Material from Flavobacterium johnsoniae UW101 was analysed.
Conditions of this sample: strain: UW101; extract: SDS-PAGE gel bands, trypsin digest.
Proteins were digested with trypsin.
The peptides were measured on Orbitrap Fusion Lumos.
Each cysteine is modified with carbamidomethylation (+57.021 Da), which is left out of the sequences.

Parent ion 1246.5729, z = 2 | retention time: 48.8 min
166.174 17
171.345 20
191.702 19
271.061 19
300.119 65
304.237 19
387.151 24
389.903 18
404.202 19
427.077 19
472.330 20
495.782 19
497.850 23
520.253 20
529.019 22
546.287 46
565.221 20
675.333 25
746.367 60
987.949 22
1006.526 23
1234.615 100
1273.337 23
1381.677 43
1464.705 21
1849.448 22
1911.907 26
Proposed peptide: ETSLSPSDFM[+15.9949]FPMFIAEGENVK (good)
Mods: oxidation on M10
Formula: C111H166N24O37S2
Calculated monoisotopic mass: 2491.1287 Da
Precursor error: +1.0 ppm
Matched intensity: 53%
Bond coverage: 7 of 21
Taxon: Flavobacterium johnsoniae
Measured neutral mass: 2491.131 Da
Fragment matches: {"y5": 546.287, "y6 +E": 675.333, "y7 +A": 746.367, "y9 +FI": 1006.526, "y11 +PM": 1234.615, "y12 +F": 1381.677, "y17^2": 987.949, "b3-18": 300.119, "internal-SPSD": 387.151}